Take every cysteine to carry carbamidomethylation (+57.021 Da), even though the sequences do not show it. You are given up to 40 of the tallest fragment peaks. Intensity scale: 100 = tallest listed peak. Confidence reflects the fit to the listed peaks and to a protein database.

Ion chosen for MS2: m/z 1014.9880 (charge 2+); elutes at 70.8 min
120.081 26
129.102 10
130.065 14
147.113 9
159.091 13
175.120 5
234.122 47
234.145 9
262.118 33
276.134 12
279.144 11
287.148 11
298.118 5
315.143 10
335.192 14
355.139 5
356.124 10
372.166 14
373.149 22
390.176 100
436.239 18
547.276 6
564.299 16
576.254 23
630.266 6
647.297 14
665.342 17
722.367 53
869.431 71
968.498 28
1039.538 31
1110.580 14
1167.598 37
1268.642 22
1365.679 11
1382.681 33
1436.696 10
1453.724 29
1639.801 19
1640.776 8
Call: NFQWANTGAAVFGTQTTSK - secure, 99%
Modifications: none
Calculated monoisotopic mass: 2027.9701 Da
Precursor error: -4.3 ppm
Intensity explained: 92%
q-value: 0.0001
Protein match: E3 SUMO-protein ligase RanBP2 (Ranbp2, Q9ERU9)
Position in protein: 2703-2721
Taxon: Mus musculus
Observed mass: 2027.961 Da
Order taken from the database: N1-F2
Ion assignments: 120.081 imm F, 129.102 y1-H2O, 147.113 y1, 159.091 imm W, 234.122 a2, 234.145 y2, 262.118 b2, 276.134 int. FQ, 287.148 int. QW-CO, 315.143 int. QW, 335.192 y3, 372.166 b3-H2O, 373.149 b3-NH3, 390.176 b3, 436.239 y4, 547.276 y5-NH3, 564.299 y5, 576.254 b4, 630.266 b5-NH3, 647.297 b5, 665.342 y6, 722.367 y7, 869.431 y8, 968.498 y9, 1039.538 y10, 1110.580 y11, 1167.598 y12, 1268.642 y13, 1382.681 y14, 1436.696 y15-NH3, 1453.724 y15, 1639.801 y16

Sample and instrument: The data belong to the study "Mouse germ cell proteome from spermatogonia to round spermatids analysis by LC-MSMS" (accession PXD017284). The sample was sourced from Mus musculus. Recorded for this sample: material: male germ cells; fraction: fraction 5. The protease here was trypsin. How were the spectra acquired? On Q Exactive HF, using HCD.